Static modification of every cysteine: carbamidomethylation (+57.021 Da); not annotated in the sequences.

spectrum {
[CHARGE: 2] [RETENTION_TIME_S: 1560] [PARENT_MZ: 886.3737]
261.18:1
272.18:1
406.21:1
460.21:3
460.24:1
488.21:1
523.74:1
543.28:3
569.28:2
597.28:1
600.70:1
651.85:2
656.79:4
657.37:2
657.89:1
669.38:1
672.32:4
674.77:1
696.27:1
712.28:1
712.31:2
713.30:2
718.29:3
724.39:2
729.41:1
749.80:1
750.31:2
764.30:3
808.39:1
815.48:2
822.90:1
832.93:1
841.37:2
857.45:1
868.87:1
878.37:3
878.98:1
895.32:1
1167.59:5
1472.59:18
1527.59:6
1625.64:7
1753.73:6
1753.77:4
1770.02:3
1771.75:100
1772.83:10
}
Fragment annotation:
406.21  y3 +CVK
543.28  y4 +H
672.32  y5 +E
656.79  y10^2
1472.59  y11 +C
460.21  b3 +WIC
712.28  b5 +HD
1625.64  b12
674.77  b10-H2O^2
272.18  a2
1771.75  parent
Sequence: WICHDWSDEHCVK (very strong, 99%)
Modified residues: only the fixed ones
Chemical formula: C77H106N22O23S2
Theoretical neutral mass: 1770.7243 Da
Mass error: +4.8 ppm
Matched intensity: 64%
Observed mass: 1770.733 Da

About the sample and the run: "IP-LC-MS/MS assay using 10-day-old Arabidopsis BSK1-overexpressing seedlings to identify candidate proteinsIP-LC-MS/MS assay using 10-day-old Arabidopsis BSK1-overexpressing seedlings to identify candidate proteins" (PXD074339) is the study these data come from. The biological material was derived from Arabidopsis thaliana. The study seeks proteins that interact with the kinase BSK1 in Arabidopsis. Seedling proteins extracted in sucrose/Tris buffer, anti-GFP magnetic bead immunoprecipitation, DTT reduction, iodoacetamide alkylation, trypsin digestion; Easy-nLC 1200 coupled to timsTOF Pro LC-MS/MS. Conditions of this sample: material: seedlings; time: 10 days; extract: anti-GFP immunoprecipitation. Cleaved with trypsin. Spectra were acquired by CID fragmentation; the instrument was timsTOF Pro.